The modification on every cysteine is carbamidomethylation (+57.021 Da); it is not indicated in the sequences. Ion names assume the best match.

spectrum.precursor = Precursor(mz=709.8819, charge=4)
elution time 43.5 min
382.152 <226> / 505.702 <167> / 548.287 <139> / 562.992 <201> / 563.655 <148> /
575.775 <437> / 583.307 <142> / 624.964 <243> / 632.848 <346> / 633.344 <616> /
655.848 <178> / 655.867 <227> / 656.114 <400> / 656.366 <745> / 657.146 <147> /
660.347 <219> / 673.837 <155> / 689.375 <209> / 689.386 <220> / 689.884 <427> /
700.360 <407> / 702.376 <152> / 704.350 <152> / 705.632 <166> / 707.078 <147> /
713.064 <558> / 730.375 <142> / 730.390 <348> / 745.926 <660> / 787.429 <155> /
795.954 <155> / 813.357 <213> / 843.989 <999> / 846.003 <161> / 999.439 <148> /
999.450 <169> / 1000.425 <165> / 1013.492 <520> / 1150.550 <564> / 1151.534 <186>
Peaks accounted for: 632.85 y11^2; 689.39 y12^2 +L; 745.93 y13^2 +L; 843.99 y15^2 +PV; 562.99 y15^3; 713.06 y19^3; 655.87 y23^4; 700.36 b6; 1013.49 b9 +PSE; 1150.55 b10 +H; 575.78 b10^2; 673.84 b12^2 +PV; 730.38 b13^2 +L; 705.63 prec-17^4; 656.11 y23^4 M+1; 656.37 y23^4 M+2
Putative peptide: TDLRVDPSEHPVLLTEAPLNPRPNR
P(correct): 90%
PTMs: none
Intensity explained: 57%
Cleavages seen: 7 of 24
Measured neutral mass: 2835.498 Da
Residues the ladder does not order: T1-D2, L3-D6, P7-E9, P11-V12, T15-R25

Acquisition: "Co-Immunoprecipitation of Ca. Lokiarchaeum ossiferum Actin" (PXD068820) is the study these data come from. organism=Candidatus Lokiarchaeum ossiferum. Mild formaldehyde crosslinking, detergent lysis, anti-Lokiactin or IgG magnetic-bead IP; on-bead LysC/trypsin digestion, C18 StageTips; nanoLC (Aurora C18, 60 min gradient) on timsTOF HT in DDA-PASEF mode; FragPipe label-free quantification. For digestion, trypsin was used. Acquired on timsTOF HT.